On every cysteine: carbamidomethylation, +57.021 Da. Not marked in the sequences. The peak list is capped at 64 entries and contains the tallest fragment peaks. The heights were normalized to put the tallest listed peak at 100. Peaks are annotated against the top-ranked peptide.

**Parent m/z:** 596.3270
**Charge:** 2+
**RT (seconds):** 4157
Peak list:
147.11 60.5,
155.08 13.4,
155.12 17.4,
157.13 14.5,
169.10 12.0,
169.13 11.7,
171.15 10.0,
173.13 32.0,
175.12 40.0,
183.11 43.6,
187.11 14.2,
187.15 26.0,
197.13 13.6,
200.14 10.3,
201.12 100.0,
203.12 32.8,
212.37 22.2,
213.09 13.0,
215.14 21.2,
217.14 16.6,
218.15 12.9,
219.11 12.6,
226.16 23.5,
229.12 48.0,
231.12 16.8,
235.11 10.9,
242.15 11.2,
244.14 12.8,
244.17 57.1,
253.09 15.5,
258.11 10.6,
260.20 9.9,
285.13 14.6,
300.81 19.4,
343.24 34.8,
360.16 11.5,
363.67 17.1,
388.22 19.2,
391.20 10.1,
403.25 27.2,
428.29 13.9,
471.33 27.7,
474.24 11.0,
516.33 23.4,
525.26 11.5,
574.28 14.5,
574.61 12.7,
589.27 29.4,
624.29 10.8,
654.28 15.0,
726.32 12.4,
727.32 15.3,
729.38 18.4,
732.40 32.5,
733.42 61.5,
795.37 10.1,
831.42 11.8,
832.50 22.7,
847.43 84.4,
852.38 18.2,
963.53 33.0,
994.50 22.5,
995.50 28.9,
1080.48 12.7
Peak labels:
y1 147.11
y3 343.24
y4 471.33
y6 733.42
y7 832.50
y8 963.53
b2 229.12
b3 360.16
b7-H2O 831.42
a2 201.12
FDK internal 391.20
Candidate: EVMVFDKPVK
Estimated confidence: confident
Modifications: none | Calculated monoisotopic mass: 1190.6369 Da | Precursor error: +2.1 ppm | Bonds covered: 6 of 9 | Protein's organism: Rattus norvegicus | Neutral mass: 1190.639 Da | Order not shown by the fragments: E1-V2, F5-D6, P8-V9
Probable co-eluting peptide: RVFITDDFHDM[Oxidation]M[Oxidation]PK (3+), giving y2 244.17, b3 403.25, b4 516.33, b6 732.40, b7 847.43, b8 994.50

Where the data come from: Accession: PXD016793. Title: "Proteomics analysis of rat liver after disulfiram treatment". The sample was prepared from Rattus norvegicus. Conditions of this sample: strain: Sprague-Dawley; material: liver; treatment: disulfiram; dose: 100 mg/kg body weight; medium: standard diet; time: 12 weeks. Proteolysis: trypsin. Fragmentation by HCD; spectra measured on Q Exactive.